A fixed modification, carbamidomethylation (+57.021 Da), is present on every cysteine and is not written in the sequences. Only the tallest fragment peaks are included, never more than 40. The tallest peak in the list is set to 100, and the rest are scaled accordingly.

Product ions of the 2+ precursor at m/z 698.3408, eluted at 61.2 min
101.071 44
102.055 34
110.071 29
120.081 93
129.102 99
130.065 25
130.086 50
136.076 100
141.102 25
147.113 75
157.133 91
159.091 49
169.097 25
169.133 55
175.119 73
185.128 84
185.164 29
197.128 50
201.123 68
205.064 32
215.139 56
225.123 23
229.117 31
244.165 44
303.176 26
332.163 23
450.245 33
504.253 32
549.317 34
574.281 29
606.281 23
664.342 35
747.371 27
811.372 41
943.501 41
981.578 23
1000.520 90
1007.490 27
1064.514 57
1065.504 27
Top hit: AIM[Oxidation]GPVM[Oxidation]DVFGAR - 99%
Modified residues: oxidation on M3 and oxidation on M7 | Calculated monoisotopic mass: 1394.6686 Da | Precursor error: -1.1 ppm | Intensity explained: 45% | Backbone bonds with an ion: 9 of 12 | Measured neutral mass: 1394.667 Da | Order taken from the database: A1-I2, P5-V6, G11-A12
Peaks accounted for: {"175.119": "y1", "303.176": "y3", "450.245": "y4", "549.317": "y5", "664.342": "y6", "811.372": "y7", "1007.490": "y9", "504.253": "y9 2+", "1064.514": "y10", "606.281": "y11 2+", "185.128": "b2", "332.163": "b3", "943.501": "y9-CH4SO", "1000.520": "y10-CH4SO", "574.281": "y11-CH4SO 2+", "157.133": "a2", "120.081": "imm. F"}

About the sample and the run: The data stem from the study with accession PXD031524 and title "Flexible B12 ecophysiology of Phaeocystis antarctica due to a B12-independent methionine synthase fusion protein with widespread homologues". In terms of species, the sample is from Phaeocystis antarctica. Digestion enzyme: trypsin. Which instrument? Q Exactive.